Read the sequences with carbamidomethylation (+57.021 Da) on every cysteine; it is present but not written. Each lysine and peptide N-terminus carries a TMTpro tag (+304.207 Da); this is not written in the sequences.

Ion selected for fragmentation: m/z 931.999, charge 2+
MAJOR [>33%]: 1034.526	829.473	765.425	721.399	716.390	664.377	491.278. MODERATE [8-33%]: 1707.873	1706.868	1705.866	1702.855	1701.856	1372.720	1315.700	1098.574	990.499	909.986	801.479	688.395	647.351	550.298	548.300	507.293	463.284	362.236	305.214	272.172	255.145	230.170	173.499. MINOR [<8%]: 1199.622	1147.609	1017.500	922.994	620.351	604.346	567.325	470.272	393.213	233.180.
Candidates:
1) GEGPAIPGDTPPPTPR (99%)
Elemental formula: C76[13C]7H132N20[15N]2O26
Explained intensity: 76%
Observed mass: 1861.983 Da
Residues the ladder does not order: P4-A5, P7-D9, P13-T14, P15-R16
Fragment assignments: 255.145 (y(2)-NH3) | 272.172 (y(2)) | 305.214 (cleaved tag) | 362.236 (b(1)) | 393.213 (internal-TPPP) | 463.284 (a(2)) | 470.272 (y(4)) | 491.278 (b(2)) | 548.300 (b(3)) | 550.298 (y(5)-NH3) | 567.325 (y(5)) | 647.351 (y(6)-NH3) | 664.377 (y(6)) | 688.395 (a(5)) | 716.390 (b(5)) | 765.425 (y(7)) | 801.479 (a(6)) | 829.473 (b(6)) | 922.994 (prec-H2O++) | 1017.500 (y(10)-NH3) | 1034.526 (y(10)) | 1098.574 (b(9)) | 1147.609 (y(11)) | 1199.622 (b(10)) | 1315.700 (y(13)) | 1372.720 (y(14))

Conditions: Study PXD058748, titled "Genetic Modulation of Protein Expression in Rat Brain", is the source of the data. The biological material was derived from Rattus norvegicus. Sample conditions: material: whole brain. The protein sample was treated with trypsin for digestion. Acquired on Orbitrap Fusion with HCD.